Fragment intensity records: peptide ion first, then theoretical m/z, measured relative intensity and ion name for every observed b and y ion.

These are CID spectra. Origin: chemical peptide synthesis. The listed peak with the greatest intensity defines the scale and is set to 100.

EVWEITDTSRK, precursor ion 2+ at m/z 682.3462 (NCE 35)
229.118		4 <b2>;
303.214		2 <y2>;
354.188		1 <y6^2>;
390.246		7 <y3>;
410.730		4 <y7^2>;
415.198		11 <b3>;
475.251		3 <y8^2>;
491.294		78 <y4>;
544.240		41 <b4>;
568.291		91 <y9^2>;
606.321		35 <y5>;
609.293		3 <b10^2>;
617.825		12 <y10^2>;
657.324		16 <b5>;
707.368		100 <y6>;
758.372		3 <b6>;
820.452		62 <y7>;
873.399		14 <b7>;
949.495		38 <y8>;
974.447		3 <b8>;
1135.574		21 <y9>;
1217.580		10 <b10>;
1234.643		1 <y10>

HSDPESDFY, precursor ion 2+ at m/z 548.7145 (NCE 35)
182.081		28 <y1>;
219.093		1 <b4^2>;
225.098		1 <b2>;
283.614		2 <b5^2>;
327.130		1 <b6^2>;
329.150		15 <y2>;
340.125		3 <b3>;
384.643		6 <b7^2>;
437.178		1 <b4>;
444.177		16 <y3>;
458.178		43 <b8^2>;
531.209		12 <y4>;
566.221		20 <b5>;
653.253		7 <b6>;
660.251		1 <y5>;
757.304		1 <y6>;
768.279		47 <b7>;
872.331		1 <y7>;
915.348		100 <b8>;
959.363		1 <y8>

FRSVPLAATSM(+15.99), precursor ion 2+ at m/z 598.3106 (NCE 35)
253.085		32 <y2>;
294.169		1 <b5^2>;
304.177		2 <b2>;
354.133		43 <y3>;
386.229		1 <b7^2>;
391.209		2 <b3>;
421.748		1 <b8^2>;
425.170		28 <y4>;
472.272		7 <b9^2>;
490.277		100 <b4>;
496.207		25 <y5>;
515.788		4 <b10^2>;
524.776		1 <y10^2>;
587.330		2 <b5>;
609.291		3 <y6>;
700.414		34 <b6>;
706.344		97 <y7>;
771.451		59 <b7>;
805.412		1 <y8>;
842.488		87 <b8>;
892.444		3 <y9>;
943.536		58 <b9>;
1030.568		39 <b10>;
1048.546		1 <y10>

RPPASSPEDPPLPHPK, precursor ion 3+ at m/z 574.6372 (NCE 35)
176.111		1 <b3^2>;
191.116		1 <y3^2>;
239.642		1 <y4^2>;
244.166		7 <y2>;
254.161		2 <b2>;
255.145		1 <b5^2>;
296.184		1 <y5^2>;
298.661		1 <b6^2>;
344.711		4 <y6^2>;
347.188		4 <b7^2>;
351.214		1 <b3>;
381.224		1 <y3>;
393.237		100 <y7^2>;
411.709		5 <b8^2>;
422.251		2 <b4>;
450.751		12 <y8^2>;
469.222		12 <b9^2>;
478.277		9 <y4>;
509.283		3 <b5>;
515.272		2 <y9^2>;
517.749		13 <b10^2>;
563.798		12 <y10^2>;
566.275		9 <b11^2>;
591.361		2 <y5>;
596.315		18 <b6>;
607.314		1 <y11^2>;
622.817		7 <b12^2>;
671.344		1 <b13^2>;
686.349		3 <y13^2>;
688.414		32 <y6>;
693.368		1 <b7>;
734.875		1 <y14^2>;
739.873		18 <b14^2>;
783.402		2 <y15^2>;
785.467		25 <y7>;
788.399		3 <b15^2>;
822.410		13 <b8>;
900.494		5 <y8>;
937.437		52 <b9>;
1029.536		1 <y9>;
1034.490		1 <b10>;
1126.589		1 <y10>;
1131.543		1 <b11>;
1213.621		1 <y11>;
1244.627		1 <b12>